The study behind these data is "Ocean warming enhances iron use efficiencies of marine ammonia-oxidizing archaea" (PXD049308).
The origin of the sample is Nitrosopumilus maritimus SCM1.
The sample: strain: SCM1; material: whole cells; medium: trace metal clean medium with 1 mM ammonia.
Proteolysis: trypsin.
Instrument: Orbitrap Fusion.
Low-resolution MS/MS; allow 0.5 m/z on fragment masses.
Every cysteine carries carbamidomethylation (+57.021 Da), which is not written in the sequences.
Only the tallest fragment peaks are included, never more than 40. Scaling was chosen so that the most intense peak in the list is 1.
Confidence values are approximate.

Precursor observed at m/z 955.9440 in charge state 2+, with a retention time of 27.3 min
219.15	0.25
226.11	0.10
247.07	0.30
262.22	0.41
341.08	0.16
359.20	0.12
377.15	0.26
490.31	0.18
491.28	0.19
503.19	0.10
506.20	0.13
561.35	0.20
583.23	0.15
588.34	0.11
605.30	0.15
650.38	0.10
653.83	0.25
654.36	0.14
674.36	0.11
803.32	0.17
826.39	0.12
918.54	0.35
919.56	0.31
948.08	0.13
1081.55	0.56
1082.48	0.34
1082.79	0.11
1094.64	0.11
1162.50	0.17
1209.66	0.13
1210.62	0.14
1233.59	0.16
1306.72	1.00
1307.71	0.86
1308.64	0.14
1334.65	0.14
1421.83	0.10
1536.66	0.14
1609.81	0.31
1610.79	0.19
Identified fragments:
262.22,y2 +SR
377.15,y3 +D
490.31,y4 +I
561.35,y5 +A
803.32,y7 +EL
918.54,y8 +D
1081.55,y9 +Y
1209.66,y10 +Q
1306.72,y11 +P
653.83,y11^2+
247.07,b2 +VF
491.28,b4 +ED
605.30,b5 +N
588.34,b5-NH3
219.15,a2
359.20,y3-H2O or b3-NH3
674.36,y6 or a6
1082.48,y9 iso1
1307.71,y11 iso1
Rank 1: VFEDNPQYDELAIDSR
Assignment confidence: firm
Modified residues: none
Chemical formula: C83H123N21O31
Theoretical neutral mass: 1909.8694 Da
Precursor error: +2.1 ppm
Bond coverage: 11 of 15
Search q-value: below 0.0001
Species: Nitrosopumilus maritimus
Precursor neutral mass: 1909.873 Da